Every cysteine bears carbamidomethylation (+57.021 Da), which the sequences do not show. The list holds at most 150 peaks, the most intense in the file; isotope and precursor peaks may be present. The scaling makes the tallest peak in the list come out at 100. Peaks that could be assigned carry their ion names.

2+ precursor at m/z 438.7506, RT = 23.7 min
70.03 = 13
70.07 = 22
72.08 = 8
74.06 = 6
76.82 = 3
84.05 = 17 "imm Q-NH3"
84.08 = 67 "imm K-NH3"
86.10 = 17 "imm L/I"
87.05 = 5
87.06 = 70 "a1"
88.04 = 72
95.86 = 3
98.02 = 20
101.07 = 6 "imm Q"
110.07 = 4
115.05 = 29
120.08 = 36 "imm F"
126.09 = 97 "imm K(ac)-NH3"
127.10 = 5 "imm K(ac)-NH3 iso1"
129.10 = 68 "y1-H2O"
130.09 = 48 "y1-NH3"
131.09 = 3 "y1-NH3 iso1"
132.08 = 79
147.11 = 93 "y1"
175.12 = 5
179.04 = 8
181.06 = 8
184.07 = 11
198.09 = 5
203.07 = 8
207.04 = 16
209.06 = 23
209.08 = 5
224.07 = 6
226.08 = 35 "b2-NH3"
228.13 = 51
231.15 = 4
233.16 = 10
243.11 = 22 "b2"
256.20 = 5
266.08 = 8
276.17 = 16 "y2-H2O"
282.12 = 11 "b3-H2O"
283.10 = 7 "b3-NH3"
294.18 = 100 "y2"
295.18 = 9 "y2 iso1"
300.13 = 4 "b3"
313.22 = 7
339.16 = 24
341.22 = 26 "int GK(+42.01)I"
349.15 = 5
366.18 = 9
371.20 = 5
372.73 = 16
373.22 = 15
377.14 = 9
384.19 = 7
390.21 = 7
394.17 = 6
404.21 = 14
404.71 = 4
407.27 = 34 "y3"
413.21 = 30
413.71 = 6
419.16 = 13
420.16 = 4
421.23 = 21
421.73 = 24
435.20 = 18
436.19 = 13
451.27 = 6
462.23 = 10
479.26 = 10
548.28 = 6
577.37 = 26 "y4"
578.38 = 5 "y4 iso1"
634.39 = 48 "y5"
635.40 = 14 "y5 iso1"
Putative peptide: NQGK(+42.01)IFK [very strong, 99%]
Chemical formula: C40H65N11O11 | Precursor mass error: +0.2 ppm | Intensity explained: 55% | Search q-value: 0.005 | Protein match: Elongation factor 1-gamma (EEF1G, P26641) | Location: 431-437 | Protein's organism: Homo sapiens | Observed mass: 875.487 Da | Specificity: one end was not made by the enzyme

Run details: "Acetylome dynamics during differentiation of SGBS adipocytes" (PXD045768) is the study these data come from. This sample is of Homo sapiens origin. The sample: strain: SGBS; material: differentiating adipocytes (cells); treatment: adipogenic differentiation; extract: acetyl-lysine immunoaffinity enriched peptides. For digestion, trypsin was used. The spectra were recorded on Q Exactive HF.